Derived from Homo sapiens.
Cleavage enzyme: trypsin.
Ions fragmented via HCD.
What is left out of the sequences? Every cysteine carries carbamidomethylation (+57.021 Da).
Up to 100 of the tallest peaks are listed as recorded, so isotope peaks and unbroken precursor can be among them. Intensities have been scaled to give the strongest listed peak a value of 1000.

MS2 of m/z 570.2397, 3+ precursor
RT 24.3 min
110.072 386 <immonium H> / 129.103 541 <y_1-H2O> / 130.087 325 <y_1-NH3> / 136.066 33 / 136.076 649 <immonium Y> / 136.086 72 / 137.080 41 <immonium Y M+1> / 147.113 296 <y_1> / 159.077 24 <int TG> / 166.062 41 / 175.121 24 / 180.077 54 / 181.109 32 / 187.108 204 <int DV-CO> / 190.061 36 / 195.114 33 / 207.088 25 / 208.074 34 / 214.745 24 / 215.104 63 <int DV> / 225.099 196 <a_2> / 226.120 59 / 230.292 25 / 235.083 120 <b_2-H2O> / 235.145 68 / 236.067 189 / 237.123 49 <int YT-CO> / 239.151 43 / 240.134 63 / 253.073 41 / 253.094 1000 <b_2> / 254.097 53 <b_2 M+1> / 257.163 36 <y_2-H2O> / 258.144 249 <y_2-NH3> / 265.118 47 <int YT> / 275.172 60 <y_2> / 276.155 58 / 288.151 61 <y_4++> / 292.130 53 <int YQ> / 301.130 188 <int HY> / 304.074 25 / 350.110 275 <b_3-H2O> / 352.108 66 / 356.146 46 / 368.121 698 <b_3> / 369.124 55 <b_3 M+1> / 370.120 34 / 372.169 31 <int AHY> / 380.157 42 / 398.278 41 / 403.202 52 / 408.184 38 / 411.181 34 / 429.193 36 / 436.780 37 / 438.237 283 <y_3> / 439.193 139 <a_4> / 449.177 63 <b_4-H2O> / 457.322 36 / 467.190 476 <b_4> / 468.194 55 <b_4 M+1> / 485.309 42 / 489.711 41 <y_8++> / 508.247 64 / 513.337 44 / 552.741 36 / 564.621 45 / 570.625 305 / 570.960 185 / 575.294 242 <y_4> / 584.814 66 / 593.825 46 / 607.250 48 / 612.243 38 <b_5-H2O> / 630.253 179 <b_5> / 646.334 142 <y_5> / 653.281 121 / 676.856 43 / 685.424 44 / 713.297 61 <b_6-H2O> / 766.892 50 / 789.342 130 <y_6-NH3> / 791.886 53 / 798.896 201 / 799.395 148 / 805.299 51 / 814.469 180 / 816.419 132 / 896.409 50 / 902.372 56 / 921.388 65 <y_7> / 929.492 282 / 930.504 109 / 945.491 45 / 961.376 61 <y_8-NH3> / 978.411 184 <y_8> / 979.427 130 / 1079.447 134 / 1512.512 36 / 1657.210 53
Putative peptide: DHDVYTGN(+0.98)CAHYQK - 0.99
Molecular formula: C72H101N21O26S; Monoisotopic mass: 1707.6947 Da; Precursor error: +1.5 ppm; Matched intensity: 65%; Stretches of unproven order: D1-H2, N8-C9